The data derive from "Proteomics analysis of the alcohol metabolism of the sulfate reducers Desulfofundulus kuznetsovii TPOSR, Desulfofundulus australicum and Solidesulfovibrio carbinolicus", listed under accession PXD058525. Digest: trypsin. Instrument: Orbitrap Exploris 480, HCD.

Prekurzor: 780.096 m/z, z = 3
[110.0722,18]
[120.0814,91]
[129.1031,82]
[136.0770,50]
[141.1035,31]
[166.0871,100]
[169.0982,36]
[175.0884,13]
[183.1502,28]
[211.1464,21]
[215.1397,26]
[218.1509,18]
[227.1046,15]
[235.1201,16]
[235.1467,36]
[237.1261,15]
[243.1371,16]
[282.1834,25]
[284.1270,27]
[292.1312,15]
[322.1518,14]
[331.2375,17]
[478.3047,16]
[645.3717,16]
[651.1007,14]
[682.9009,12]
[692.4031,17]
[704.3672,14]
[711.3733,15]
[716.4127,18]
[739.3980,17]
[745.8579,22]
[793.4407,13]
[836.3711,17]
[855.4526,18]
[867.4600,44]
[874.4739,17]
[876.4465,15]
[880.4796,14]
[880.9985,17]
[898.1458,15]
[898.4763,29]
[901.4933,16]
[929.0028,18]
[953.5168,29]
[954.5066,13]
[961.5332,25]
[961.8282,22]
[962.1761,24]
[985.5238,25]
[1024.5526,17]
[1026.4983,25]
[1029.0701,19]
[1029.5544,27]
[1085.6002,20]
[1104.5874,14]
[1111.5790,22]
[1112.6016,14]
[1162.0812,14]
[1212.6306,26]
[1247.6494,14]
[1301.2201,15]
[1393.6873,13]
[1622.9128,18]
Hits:
#1 APILSPHPVTLTSANFDVFLAK [fairly confident, 90%]
Elemental formula: C110H172N26O30; Monoisotopic mass: 2337.2733 Da; Bonds covered: 13 of 21; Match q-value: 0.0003; From protein: Thioredoxin TrxC (C3Y92_00960, A0A4P6HFQ5); Residues: 36-57; Measured neutral mass: 2337.266 Da; Order taken from the database: A1-P2, L4-S5, P8-L11, N15-F16, D17-V18, A21-K22
Ion assignments:
mz,ion
120.0814,F immonium
129.1031,y1-H2O+
169.0982,b2+
141.1035,a2+
953.5168,y8+
1212.6306,y11+
282.1834,b3+
1111.5790,y10+
1085.6002,y20++
1029.0701,y19++
218.1509,y2+
929.0028,y17++
110.0722,H immonium
716.4127,b7+
1024.5526,y9+
331.2375,y3+
692.4031,y6+
478.3047,y4+
645.3717,int(PILSPH)
880.4796,y16++
322.1518,int(SPH)